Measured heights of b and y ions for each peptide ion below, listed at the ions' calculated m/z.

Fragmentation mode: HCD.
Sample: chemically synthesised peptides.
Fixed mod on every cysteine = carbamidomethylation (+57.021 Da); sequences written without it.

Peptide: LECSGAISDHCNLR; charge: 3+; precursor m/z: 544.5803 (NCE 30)
175.119   13.0 = y1
243.134   33.0 = b2
350.171   8.0 = y5^2
402.246   2.0 = y3
403.165   6.0 = b3
451.201   19.0 = y7^2
507.743   19.0 = y8^2
535.732   3.0 = b10^2
543.261   9.0 = y9^2
562.277   12.0 = y4
571.772   31.0 = y10^2
615.288   62.0 = y11^2
695.304   100.0 = y12^2
699.336   23.0 = y5
759.825   28.0 = y13^2
814.362   11.0 = y6
901.394   49.0 = y7
1014.479   16.0 = y8
1085.516   2.0 = y9
1142.537   8.0 = y10
1229.569   3.0 = y11

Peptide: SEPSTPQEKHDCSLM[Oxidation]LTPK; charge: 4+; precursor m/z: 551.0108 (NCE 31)
147.113   13.0 = y1
217.082   63.0 = b2
244.166   58.0 = y2
345.213   9.0 = y3
458.297   4.0 = y4
492.735   3.0 = b9^2
561.265   3.0 = b10^2
567.276   22.0 = y14^3
600.959   9.0 = y15^3
605.333   17.0 = y5
609.286   9.0 = y10^2
662.320   100.0 = y17^3
718.417   3.0 = y6
737.855   8.0 = y12^2
801.884   7.0 = y13^2
805.449   8.0 = y7
850.411   90.0 = y14^2
900.935   27.0 = y15^2
944.451   33.0 = y16^2
1080.506   4.0 = y9
1217.565   7.0 = y10

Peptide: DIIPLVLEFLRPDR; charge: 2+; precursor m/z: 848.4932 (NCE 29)
175.119   26.0 = y1
229.118   24.0 = b2
342.202   7.0 = b3
387.199   10.0 = y3
439.255   5.0 = b4
523.293   2.0 = y8^2
552.339   4.0 = b5
651.408   3.0 = b6
677.896   100.0 = y11^2
734.438   18.0 = y12^2
790.980   76.0 = y13^2
803.452   5.0 = y6
893.534   1.0 = b8
932.495   2.0 = y7
1045.579   5.0 = y8
1144.647   2.0 = y9
1309.788   7.0 = b11
1354.784   21.0 = y11
1521.868   24.0 = b13

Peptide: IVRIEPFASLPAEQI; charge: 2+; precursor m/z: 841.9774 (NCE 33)
132.102   6.0 = y1
213.160   2.0 = b2
260.160   22.0 = y2
369.261   8.0 = b3
389.203   8.0 = y3
428.258   3.0 = b7^2
460.240   2.0 = y4
463.777   4.0 = b8^2
482.345   3.0 = b4
507.293   9.0 = b9^2
557.293   86.0 = y5
563.835   1.0 = b10^2
611.388   34.0 = b5
670.377   6.0 = y6
708.440   2.0 = b6
855.509   8.0 = b7
926.546   16.0 = b8
1013.578   38.0 = b9
1126.662   100.0 = b10
1294.752   13.0 = b12
1423.794   23.0 = b13
1470.795   1.0 = y13

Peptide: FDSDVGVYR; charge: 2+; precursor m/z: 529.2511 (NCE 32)
175.119   11.0 = y1
263.103   50.0 = b2
338.182   12.0 = y2
350.135   5.0 = b3
437.251   7.0 = y3
465.162   12.0 = b4
494.272   81.0 = y4
593.341   67.0 = y5
708.367   23.0 = y6
795.400   100.0 = y7
910.427   50.0 = y8

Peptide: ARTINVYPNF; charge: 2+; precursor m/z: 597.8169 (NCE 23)
166.086   4.0 = y1
280.129   3.0 = y2
328.198   1.0 = b6^2
377.182   64.0 = y3
409.730   5.0 = b7^2
458.256   3.0 = b8^2
515.277   3.0 = b9^2
540.245   12.0 = y4
556.320   2.0 = b5
655.389   22.0 = b6
818.452   100.0 = b7
1029.548   5.0 = b9

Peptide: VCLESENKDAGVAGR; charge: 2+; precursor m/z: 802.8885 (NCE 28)
260.106   85.7 = b2
303.178   28.6 = y3
373.190   28.6 = b3
459.267   14.3 = y5
502.233   14.3 = b4
530.305   71.4 = y6
552.276   14.3 = y11^2
616.797   28.6 = y12^2
645.331   42.8 = y7
673.339   85.7 = y13^2
753.354   100.0 = y14^2
773.426   14.3 = y8
887.469   42.8 = y9
1016.512   28.6 = y10
1075.472   42.8 = b9
1103.544   85.7 = y11
1232.587   57.1 = y12
1345.671   42.8 = y13

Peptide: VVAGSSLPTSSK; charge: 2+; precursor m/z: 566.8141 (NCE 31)
147.113   6.0 = y1
199.144   50.0 = b2
234.145   2.0 = y2
270.181   6.0 = b3
321.177   4.0 = y3
327.203   2.0 = b4
422.225   1.0 = y4
467.746   1.0 = y10^2
501.267   3.0 = b6
517.280   2.0 = y11^2
519.277   44.0 = y5
632.361   7.0 = y6
719.393   10.0 = y7
806.425   9.0 = y8
863.447   29.0 = y9
934.484   100.0 = y10
1033.552   5.0 = y11

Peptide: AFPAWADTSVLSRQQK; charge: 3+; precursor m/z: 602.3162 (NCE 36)
147.113   39.8 = y1
219.113   26.1 = b2
275.171   6.8 = y2
380.227   8.0 = y6^2
523.801   40.9 = y9^2
559.331   8.0 = y4
581.315   31.8 = y10^2
616.833   68.2 = y11^2
646.363   65.9 = y5
701.859   18.2 = b13^2
709.873   90.9 = y12^2
745.392   62.5 = y13^2
759.447   100.0 = y6
793.918   23.9 = y14^2
858.516   39.8 = y7
945.548   46.6 = y8
1046.595   38.6 = y9
1161.622   53.4 = y10
1232.659   48.9 = y11

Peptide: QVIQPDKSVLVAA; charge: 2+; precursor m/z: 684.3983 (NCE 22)
161.092   28.9 = y2
228.134   32.7 = b2
260.160   19.2 = y3
341.218   25.0 = b3
373.245   7.7 = y4
469.277   36.5 = b4
498.280   7.7 = b9^2
514.293   1.9 = y10^2
554.822   50.0 = b10^2
570.835   3.8 = y11^2
604.356   100.0 = b11^2
639.874   71.1 = b12^2
899.520   38.5 = y9
995.552   13.5 = b9
1027.578   7.7 = y10
1108.636   26.9 = b10
1140.662   13.5 = y11
1207.704   11.5 = b11

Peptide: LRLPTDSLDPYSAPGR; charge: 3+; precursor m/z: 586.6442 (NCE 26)
175.119   1.0 = y1
270.192   5.0 = b2
325.666   2.0 = y6^2
329.193   15.0 = y3
374.193   100.0 = y7^2
383.277   6.0 = b3
392.222   11.0 = b7^2
400.230   16.0 = y4
431.706   14.0 = y8^2
448.764   5.0 = b8^2
487.262   56.0 = y5
506.277   17.0 = b9^2
554.803   6.0 = b10^2
581.377   4.0 = b5
636.335   2.0 = b11^2
650.326   27.0 = y6
679.851   2.0 = b12^2
696.404   18.0 = b6
747.378   91.0 = y7
783.436   30.0 = b7
862.405   18.0 = y8
896.520   20.0 = b8
1011.547   80.0 = b9